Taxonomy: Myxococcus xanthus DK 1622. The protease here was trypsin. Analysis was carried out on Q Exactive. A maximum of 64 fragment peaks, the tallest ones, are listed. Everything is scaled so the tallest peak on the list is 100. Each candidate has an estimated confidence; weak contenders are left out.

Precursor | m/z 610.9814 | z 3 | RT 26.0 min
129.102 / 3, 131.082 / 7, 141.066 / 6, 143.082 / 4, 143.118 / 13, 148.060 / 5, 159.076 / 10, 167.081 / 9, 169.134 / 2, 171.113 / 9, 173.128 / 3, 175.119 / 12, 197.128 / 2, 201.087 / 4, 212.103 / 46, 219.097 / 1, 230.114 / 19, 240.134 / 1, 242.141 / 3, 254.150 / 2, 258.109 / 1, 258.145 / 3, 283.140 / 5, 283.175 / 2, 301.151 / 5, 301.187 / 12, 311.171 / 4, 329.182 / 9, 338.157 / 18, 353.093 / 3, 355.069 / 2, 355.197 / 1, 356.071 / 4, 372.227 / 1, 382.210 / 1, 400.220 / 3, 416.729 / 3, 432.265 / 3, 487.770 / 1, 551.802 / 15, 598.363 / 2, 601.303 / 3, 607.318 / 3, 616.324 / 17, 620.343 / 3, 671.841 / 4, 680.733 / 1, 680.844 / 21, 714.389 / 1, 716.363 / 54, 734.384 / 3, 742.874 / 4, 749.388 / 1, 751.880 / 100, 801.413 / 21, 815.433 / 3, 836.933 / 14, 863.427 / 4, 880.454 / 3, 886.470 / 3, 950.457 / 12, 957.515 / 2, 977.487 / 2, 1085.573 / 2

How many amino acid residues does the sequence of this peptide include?
Length: 19 residues.

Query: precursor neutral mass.
Taking the proton mass 1.00728 off the m/z and then multiplying by 3 gives 1829.922 Da.

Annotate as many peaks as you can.
131.082 is a2, 141.066 is b2-H2O, 143.082 is internal AA, 143.118 is internal AV-CO, 159.076 is b2, 171.113 is internal AV, 175.119 is y1, 201.087 is internal AE, 212.103 is b3-H2O, 230.114 is b3, 240.134 is internal SAV-H2O, 258.109 is internal EGA, 258.145 is internal SAV, 301.187 is a4, 311.171 is b4-H2O, 329.182 is b4, 372.227 is a5, 382.210 is b5-H2O, 400.220 is b5, 432.265 is y3, 487.770 is y9 2+, 551.802 is y11 2+, 601.303 is y5-NH3, 607.318 is y12-H2O 2+, 616.324 is y12 2+, 671.841 is y13-H2O 2+, 680.844 is y13 2+, 714.389 is y6-NH3, 716.363 is y14 2+, 742.874 is y15-H2O 2+, 751.880 is y15 2+, 801.413 is y16 2+, 815.433 is y7-NH3, 836.933 is y17 2+, 880.454 is y18 2+, 886.470 is y8-NH3, 957.515 is y9-NH3, 1085.573 is y11-NH3

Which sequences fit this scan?
#1 ASAVAAEEGAAATLGETRR | 0.99
Likely also present: ASISNEATGMIK (2+, m/z 611.31): 620.343 is y6, 749.388 is y7, 863.427 is y8, 950.457 is y9